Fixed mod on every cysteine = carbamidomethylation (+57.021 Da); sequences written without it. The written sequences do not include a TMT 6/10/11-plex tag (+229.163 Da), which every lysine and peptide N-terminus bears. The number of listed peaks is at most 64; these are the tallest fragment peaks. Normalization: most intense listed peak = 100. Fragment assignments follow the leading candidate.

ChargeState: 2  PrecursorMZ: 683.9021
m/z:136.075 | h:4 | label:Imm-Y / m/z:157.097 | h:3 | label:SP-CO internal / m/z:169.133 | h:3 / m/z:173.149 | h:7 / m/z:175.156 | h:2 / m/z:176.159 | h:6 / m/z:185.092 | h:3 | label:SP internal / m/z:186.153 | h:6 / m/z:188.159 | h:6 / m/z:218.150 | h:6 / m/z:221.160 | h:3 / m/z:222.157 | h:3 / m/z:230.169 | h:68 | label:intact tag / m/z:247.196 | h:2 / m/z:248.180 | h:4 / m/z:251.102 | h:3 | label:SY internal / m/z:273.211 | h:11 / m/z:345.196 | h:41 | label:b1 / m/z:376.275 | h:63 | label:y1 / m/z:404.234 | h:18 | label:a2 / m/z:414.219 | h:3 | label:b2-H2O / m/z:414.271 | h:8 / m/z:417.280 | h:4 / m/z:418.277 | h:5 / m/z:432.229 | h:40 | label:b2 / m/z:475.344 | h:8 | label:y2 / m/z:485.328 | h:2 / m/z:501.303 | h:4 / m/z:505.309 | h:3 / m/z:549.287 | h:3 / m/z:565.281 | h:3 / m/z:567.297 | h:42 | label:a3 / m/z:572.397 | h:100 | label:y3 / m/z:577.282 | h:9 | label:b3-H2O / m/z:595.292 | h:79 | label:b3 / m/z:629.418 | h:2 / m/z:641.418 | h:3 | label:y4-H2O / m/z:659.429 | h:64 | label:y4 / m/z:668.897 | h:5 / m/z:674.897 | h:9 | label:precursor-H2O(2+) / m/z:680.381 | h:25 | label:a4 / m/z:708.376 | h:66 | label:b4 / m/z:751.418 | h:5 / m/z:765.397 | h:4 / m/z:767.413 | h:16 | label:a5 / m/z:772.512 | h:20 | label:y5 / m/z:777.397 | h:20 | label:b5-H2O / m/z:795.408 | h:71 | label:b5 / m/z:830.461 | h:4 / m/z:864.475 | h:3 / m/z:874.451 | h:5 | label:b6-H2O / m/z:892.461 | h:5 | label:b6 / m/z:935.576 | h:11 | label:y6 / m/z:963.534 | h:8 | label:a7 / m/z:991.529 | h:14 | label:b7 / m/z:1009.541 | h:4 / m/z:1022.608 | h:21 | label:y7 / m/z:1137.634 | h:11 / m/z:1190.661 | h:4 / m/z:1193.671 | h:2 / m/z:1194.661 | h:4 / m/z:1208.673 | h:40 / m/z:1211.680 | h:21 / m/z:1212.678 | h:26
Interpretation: DSYLSPVK
Certainty: almost certain, 99%
Monoisotopic mass: 1365.7910 Da
Precursor mass error: -1.0 ppm
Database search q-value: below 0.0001
Organism: Drosophila melanogaster
Order not shown by the fragments: none

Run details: The sample was prepared from Drosophila melanogaster. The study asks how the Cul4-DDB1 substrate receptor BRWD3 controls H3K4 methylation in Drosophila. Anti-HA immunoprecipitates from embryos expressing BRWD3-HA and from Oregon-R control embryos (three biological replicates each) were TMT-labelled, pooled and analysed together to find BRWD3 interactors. Sample details: material: embryos; time: 18-24 h after egg laying; extract: anti-HA immunoprecipitation; mixed conditions: BRWD3-HA IP and Oregon-R control IP, 3 replicates each. Proteins were cut into peptides with trypsin. Run on Orbitrap Fusion, fragmented with HCD.